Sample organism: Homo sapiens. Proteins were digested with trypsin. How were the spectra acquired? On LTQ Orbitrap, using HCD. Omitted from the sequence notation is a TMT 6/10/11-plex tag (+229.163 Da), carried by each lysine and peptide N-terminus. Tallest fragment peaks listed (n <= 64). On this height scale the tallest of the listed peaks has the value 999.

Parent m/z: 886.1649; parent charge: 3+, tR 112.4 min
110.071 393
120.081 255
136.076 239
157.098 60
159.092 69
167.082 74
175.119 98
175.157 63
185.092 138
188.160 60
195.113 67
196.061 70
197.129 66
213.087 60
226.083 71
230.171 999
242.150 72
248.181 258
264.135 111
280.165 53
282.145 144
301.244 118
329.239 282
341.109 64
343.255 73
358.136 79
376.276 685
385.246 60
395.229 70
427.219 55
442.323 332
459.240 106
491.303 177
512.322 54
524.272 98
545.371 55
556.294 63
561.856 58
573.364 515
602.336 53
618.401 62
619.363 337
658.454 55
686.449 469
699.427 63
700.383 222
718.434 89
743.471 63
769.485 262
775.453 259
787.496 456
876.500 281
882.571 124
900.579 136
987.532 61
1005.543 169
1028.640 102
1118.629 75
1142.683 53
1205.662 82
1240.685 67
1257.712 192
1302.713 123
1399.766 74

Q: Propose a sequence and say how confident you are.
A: VLMLTLQNDPPSLETGVQDK 99%

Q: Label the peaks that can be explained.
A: int GV 157.098, int PS-H2O 167.082, int PS 185.092, int PP 195.113, int DP 213.087, cleaved tag 230.171, int LQ 242.150, int PPS-H2O 264.135, int PPS 282.145, a1 301.244, b1 329.239, int QND 358.136, y1 376.276, int PPSL 395.229, int PSLE 427.219, b2 442.323, y2 491.303, int PPSLE 524.272, a3 545.371, b3 573.364, y3-NH3 602.336, y3 619.363, a4 658.454, b4 686.449, y11²⁺ 700.383, y4 718.434, b5-H2O 769.485, y5 775.453, b5 787.496, y6 876.500, b6-H2O 882.571, b6 900.579, y7-H2O 987.532, y7 1005.543, b7 1028.640, y8 1118.629, b8 1142.683, y9 1205.662, b9-NH3 1240.685, b9 1257.712, y10 1302.713, y11 1399.766

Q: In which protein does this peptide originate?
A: Serine/threonine-protein kinase OSR1 (OXSR1, O95747), residues 235 to 254.

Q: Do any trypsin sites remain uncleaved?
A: Missed cleavages: none.